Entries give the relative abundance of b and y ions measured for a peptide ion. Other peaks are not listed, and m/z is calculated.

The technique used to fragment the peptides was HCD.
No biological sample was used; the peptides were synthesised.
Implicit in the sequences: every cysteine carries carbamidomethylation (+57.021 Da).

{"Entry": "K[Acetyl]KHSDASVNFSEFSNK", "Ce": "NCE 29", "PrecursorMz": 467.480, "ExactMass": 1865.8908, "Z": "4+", "masses": [147.11,248.13,261.16,262.15,319.67,348.19,355.19,398.70,436.27,448.24,495.26,505.26,578.79,624.30,638.33,709.36,711.33,796.39,858.40,895.46,1009.51], "heights": [17.0,3.0,23.0,2.0,5.0,42.0,15.0,74.0,4.0,45.0,72.0,100.0,21.0,64.0,4.0,8.0,51.0,19.0,11.0,14.0,12.0], "label": ["y1","y4++","y2","b4++","b5++","y3","b6++","b7++","b3","b8++","y4","b9++","b10++","y5","b5","b6","y6","b7","y7","b8","b9"]}

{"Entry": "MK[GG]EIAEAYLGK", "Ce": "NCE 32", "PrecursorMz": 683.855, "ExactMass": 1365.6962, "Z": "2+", "masses": [147.11,204.13,317.22,374.19,408.70,444.22,480.28,503.23,551.32,616.31,618.34,680.36,687.35,751.40,816.39,864.48,887.43,993.53,1050.49,1163.58,1235.66], "heights": [17.0,53.0,41.0,25.0,3.0,3.0,23.0,30.0,22.0,11.0,29.0,16.0,8.0,60.0,10.0,49.0,21.0,100.0,14.0,5.0,8.0], "label": ["y1","y2","y3","b2","b6++","b7++","y4","b3","y5","b4","y10++","y6","b5","y7","b6","y8","b7","y9","b8","b9","y10"]}

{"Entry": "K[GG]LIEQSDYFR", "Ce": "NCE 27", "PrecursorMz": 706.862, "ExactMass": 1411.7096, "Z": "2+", "masses": [175.12,322.19,356.23,469.31,485.25,598.36,600.28,687.31,726.41,813.45,815.37,928.47,944.41,1057.49,1091.54,1170.58,1238.61], "heights": [4.0,4.0,26.0,37.0,12.0,9.0,4.0,19.0,6.0,2.0,26.0,5.0,69.0,100.0,2.0,16.0,2.0], "label": ["y1","y2","b2","b3","y3","b4","y4","y5","b5","b6","y6","b7","y7","y8","b8","y9","b9"]}

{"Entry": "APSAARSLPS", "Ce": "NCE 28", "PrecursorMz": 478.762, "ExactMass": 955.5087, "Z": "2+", "masses": [169.10,203.10,256.13,327.17,377.71,426.24,443.24,559.32,630.36,641.34,701.39,754.42,788.43,885.48], "heights": [21.8,85.4,7.3,3.6,10.9,5.5,100.0,3.6,14.6,3.6,14.6,67.3,69.1,7.3], "label": ["b2","y2","b3","b4","b8++","b9++","y9++","y5","y6","b7","y7","b8","y8","y9"]}

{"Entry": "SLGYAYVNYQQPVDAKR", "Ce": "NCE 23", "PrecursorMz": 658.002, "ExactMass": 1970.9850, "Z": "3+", "masses": [175.12,201.12,258.14,343.20,374.25,421.21,489.28,492.25,552.79,609.81,655.31,659.35,685.40,740.88,776.40,813.46,857.93,886.44,941.52,1104.58,1218.62], "heights": [3.0,36.0,16.0,4.0,4.0,5.0,2.0,4.0,2.0,11.0,2.0,15.0,16.0,28.0,45.0,5.0,12.0,100.0,3.0,2.0,4.0], "label": ["y1","b2","b3","y6++","y3","b4","y4","b5","y9++","y10++","b6","y11++","y6","y12++","y13++","y7","y14++","y15++","y8","y9","y10"]}

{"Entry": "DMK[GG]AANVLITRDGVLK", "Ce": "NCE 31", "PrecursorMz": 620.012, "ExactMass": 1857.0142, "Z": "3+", "masses": [147.11,247.07,260.20,416.29,451.28,489.21,507.82,557.35,560.25,614.37,649.89,685.41,687.41,745.33,788.46,799.92,806.48,844.40,901.55,1014.63,1113.70,1298.78], "heights": [15.0,4.0,10.0,8.0,2.0,25.0,3.0,3.0,4.0,13.0,40.0,100.0,2.0,2.0,9.0,3.0,40.0,2.0,11.0,12.0,2.0,1.0], "label": ["y1","b2","y2","y4","y8++","b3","y9++","y10++","b4","y11++","y12++","y13++","y6","b6","y7","b14++","y14++","b7","y8","y9","y10","y12"]}

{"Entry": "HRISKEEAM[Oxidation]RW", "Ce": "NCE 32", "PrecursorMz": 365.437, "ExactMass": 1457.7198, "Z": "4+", "masses": [147.59,204.13,205.10,208.13,247.65,251.15,290.14,294.17,311.69,317.84,361.20,376.21,407.25,418.88,440.74,441.23,476.25,483.23,494.28,508.23,579.27,622.38,708.31,751.42], "heights": [22.4,2.0,22.4,4.1,16.3,28.6,2.0,59.2,100.0,10.2,71.4,55.1,8.2,4.1,28.6,16.3,22.4,4.1,34.7,59.2,32.6,22.4,6.1,4.1], "label": ["b2++","b3++","y1","b5+++","b4++","b6+++","y4++","b2","b5++","b8+++","y2","b6++","b3","b10+++","b7++","y10+++","b8++","y7++","b4","y3","y4","b5","y5","b6"]}

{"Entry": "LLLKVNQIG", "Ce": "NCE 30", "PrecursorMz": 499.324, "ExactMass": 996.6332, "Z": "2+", "masses": [189.12,227.18,340.26,405.27,431.22,468.35,567.42,658.39,681.47,771.47,809.52,884.56], "heights": [21.0,65.0,6.0,21.0,2.0,3.0,7.0,9.0,14.0,47.0,100.0,7.0], "label": ["y2","b2","b3","b7++","y4","b4","b5","y6","b6","y7","b7","y8"]}